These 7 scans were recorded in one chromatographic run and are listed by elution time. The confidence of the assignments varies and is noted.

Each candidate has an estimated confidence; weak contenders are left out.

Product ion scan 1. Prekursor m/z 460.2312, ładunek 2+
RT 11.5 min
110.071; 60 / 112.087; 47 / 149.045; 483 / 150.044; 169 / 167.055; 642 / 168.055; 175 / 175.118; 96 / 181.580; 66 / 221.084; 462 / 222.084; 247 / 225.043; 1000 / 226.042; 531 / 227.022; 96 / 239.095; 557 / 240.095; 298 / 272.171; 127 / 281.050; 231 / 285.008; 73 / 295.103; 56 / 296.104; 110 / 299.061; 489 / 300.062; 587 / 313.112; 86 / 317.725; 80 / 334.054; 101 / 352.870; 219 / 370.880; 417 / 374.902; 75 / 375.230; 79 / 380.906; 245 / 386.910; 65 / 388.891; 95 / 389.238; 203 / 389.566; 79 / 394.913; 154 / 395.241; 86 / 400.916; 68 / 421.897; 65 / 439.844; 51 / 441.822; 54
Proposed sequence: unidentified

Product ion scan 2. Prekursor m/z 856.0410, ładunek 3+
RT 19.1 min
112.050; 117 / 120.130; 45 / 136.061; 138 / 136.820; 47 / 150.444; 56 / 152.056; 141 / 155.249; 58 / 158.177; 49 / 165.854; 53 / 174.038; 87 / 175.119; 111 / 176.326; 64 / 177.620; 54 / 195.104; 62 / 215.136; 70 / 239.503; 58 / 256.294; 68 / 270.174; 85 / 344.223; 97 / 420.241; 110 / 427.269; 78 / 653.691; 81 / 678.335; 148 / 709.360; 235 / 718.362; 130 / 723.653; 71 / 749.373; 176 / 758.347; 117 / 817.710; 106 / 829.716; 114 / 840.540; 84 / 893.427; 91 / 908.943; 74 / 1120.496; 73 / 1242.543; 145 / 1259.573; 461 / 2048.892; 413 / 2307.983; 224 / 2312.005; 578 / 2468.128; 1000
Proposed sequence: (tmtpro)-DGSGGASGTSQPSSGGGSSNS(ph)RER (doubtful) / (tmtpro)-DGSGGASGTSQPSSGGGSS(ph)NSRER (doubtful) / (tmtpro)-DGSGGASGTSQPSSGGGS(ph)SNSRER (doubtful) / (tmtpro)-DGSGGASGTSQPSS(ph)GGGSSNSRER (doubtful)
The doubt is over which residue is modified.
Peak labels for the leading candidate:
112.050; 117 unknown / 120.130; 45 unknown / 136.061; 138 unknown / 136.820; 47 unknown / 150.444; 56 unknown / 152.056; 141 unknown / 155.249; 58 unknown / 158.177; 49 unknown / 165.854; 53 unknown / 174.038; 87 unknown / 175.119; 111 y1 / 176.326; 64 unknown / 177.620; 54 unknown / 195.104; 62 unknown / 215.136; 70 unknown / 239.503; 58 unknown / 256.294; 68 unknown / 270.174; 85 unknown / 344.223; 97 unknown / 420.241; 110 b1 / 427.269; 78 unknown / 653.691; 81 unknown / 678.335; 148 b5 / 709.360; 235 unknown / 718.362; 130 unknown / 723.653; 71 unknown / 749.373; 176 b6 / 758.347; 117 unknown / 817.710; 106 unknown / 829.716; 114 unknown / 840.540; 84 unknown / 893.427; 91 b8 / 908.943; 74 unknown / 1120.496; 73 unknown / 1242.543; 145 unknown / 1259.573; 461 y13-H3PO4 / 2048.892; 413 y23-H3PO4 / 2307.983; 224 unknown / 2312.005; 578 unknown / 2468.128; 1000 unknown

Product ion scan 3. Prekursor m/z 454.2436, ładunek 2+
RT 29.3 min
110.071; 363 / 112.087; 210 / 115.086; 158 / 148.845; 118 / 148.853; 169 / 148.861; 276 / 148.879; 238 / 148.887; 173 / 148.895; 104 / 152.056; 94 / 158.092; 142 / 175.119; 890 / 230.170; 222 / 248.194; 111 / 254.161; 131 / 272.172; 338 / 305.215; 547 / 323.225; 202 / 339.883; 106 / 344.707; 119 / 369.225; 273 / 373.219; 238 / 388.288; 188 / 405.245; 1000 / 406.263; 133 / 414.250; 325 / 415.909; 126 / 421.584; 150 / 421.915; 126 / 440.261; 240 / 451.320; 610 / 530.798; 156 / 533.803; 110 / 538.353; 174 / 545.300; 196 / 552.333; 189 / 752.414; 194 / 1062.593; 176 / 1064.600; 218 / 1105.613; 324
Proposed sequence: not identified

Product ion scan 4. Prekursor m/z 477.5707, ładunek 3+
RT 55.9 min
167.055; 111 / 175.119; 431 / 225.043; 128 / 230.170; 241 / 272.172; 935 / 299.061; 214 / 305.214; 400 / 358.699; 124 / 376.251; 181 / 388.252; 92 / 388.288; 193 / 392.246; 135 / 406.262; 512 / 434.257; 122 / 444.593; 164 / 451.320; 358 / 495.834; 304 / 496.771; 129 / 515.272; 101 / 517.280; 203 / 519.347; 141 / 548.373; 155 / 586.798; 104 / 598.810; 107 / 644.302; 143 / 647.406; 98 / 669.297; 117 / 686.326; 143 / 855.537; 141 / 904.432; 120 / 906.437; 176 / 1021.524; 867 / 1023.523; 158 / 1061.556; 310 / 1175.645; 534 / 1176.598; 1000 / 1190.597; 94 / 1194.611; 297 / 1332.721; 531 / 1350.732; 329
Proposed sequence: no reliable match

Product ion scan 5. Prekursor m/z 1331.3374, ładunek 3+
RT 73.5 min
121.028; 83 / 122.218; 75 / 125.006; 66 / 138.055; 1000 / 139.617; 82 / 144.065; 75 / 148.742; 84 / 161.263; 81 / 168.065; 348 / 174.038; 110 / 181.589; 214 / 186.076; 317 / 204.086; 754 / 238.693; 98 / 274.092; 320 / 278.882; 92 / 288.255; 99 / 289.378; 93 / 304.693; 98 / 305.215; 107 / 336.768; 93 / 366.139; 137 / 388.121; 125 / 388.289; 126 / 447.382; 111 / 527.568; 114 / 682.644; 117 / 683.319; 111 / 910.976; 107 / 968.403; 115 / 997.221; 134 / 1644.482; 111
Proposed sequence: no reliable match

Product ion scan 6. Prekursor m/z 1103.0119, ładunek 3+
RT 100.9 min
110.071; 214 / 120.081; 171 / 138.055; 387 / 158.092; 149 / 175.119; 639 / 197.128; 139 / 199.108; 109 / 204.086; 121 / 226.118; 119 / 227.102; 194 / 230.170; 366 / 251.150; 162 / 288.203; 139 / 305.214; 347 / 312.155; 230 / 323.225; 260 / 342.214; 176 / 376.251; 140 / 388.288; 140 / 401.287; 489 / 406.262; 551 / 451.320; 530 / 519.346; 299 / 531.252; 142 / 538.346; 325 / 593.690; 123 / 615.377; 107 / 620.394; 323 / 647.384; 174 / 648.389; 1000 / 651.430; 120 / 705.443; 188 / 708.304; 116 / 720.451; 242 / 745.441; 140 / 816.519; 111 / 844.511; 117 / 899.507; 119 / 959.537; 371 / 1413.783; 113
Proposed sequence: no reliable match

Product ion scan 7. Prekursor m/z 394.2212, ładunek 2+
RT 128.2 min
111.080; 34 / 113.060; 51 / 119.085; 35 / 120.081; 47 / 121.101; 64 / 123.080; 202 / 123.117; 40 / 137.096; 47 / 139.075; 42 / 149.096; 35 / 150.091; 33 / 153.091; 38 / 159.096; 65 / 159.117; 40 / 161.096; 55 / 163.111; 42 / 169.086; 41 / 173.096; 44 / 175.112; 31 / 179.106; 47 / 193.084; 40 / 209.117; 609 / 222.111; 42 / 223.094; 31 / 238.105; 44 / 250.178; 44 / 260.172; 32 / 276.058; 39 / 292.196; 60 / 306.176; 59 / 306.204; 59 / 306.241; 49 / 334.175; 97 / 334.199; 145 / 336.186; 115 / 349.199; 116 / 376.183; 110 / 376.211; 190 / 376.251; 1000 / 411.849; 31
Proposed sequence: none found

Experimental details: organism=Mus musculus. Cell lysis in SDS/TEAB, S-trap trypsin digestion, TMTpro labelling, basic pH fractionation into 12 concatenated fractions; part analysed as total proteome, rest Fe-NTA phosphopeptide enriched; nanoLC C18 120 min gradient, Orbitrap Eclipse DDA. Sample details: material: chondrocytes; extract: phosphopeptide enriched (Fe-NTA); fraction: 05. Digestion protease: trypsin.